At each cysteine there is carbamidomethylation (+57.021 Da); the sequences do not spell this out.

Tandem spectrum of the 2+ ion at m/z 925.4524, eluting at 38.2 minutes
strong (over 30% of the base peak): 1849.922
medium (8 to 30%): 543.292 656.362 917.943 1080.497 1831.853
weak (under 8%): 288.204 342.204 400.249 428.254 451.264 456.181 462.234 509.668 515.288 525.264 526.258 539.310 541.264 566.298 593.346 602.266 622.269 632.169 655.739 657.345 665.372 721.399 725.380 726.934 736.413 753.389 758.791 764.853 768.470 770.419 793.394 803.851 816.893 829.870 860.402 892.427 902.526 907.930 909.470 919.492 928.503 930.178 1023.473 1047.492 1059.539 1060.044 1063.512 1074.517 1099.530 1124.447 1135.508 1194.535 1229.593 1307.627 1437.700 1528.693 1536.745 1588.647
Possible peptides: {"ISNLDLNGDDQVDYLR": 0.99}
Modified residues: none | Molecular formula: C78H124N22O30 | Theoretical neutral mass: 1848.8854 Da | Precursor mass error: +2.6 ppm | Explained intensity: 26% | Bonds covered: 9 of 15 | Neutral mass: 1848.890 Da | Specificity: one end was not made by the enzyme | Stretches of unproven order: I1-L4, D9-Q11, L15-R16
Fragment assignments: [(1080.497, "y9"), (656.362, "b6"), (566.298, "y4"), (451.264, "y3"), (1194.535, "y10"), (770.419, "b7"), (526.258, "b5-NH3"), (1307.627, "y11"), (1023.473, "y8"), (288.204, "y2"), (860.402, "y15-NH3++"), (342.204, "int LDL"), (525.264, "b5-H2O"), (665.372, "y5"), (753.389, "b7-NH3"), (428.254, "b4"), (816.893, "y14-NH3++")]

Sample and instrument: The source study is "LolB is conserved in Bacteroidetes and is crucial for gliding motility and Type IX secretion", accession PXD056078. The sample was taken from Flavobacterium johnsoniae. The digest was prepared with trypsin. Spectra from timsTOF Pro.